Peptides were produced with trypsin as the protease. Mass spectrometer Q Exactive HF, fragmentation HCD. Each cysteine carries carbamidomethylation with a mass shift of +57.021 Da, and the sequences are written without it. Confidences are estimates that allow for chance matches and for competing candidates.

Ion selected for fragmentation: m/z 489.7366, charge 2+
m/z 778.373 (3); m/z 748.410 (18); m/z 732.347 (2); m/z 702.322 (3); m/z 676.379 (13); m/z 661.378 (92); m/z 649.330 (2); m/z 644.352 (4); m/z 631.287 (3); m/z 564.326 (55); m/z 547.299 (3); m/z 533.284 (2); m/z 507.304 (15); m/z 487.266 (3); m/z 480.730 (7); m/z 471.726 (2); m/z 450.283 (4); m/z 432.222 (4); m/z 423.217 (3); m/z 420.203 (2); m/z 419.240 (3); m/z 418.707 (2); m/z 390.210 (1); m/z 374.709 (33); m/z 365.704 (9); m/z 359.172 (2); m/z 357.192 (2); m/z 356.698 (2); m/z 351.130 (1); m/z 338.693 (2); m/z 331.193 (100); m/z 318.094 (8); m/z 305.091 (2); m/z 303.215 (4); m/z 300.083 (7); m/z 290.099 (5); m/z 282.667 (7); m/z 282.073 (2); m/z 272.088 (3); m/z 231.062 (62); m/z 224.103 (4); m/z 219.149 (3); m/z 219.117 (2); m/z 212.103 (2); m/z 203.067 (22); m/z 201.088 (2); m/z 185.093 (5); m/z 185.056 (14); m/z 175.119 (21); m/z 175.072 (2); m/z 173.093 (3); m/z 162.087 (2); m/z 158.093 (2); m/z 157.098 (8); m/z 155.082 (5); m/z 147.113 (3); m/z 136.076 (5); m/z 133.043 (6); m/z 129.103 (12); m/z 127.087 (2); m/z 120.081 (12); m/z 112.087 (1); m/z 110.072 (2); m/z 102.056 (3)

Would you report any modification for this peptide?
Modifications to report: none.

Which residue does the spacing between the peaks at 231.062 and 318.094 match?
The gap equals 87.032 and corresponds to serine (S), which has a residue mass of 87.032.

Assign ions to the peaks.
175.119 = y1; 303.215 = y2; 450.283 = y3; 507.304 = y4; 564.326 = y5; 282.667 = y5(2+); 661.378 = y6; 331.193 = y6(2+); 748.410 = y7; 374.709 = y7(2+); 432.222 = y8(2+); 231.062 = b2; 318.094 = b3; 158.093 = y1-17; 547.299 = y5-17; 644.352 = y6-17; 365.704 = y7-18(2+); 423.217 = y8-18(2+); 300.083 = b3-18; 203.067 = a2; 290.099 = a3; 480.730 = precursor-18(2+); 127.087 = int. PG-28; 155.082 = int. PG; 157.098 = int. SP-28; 185.093 = int. SP; 212.103 = int. PGG; 359.172 = int. PGGF; 487.266 = int. PGGFK; 112.087 = imm R-17; 120.081 = imm F

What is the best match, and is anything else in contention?
DDSPGGFKR (almost certain)

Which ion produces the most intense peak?
m/z 331.193, ion y6(2+), the last 6 residues (PGGFKR), charge 2+.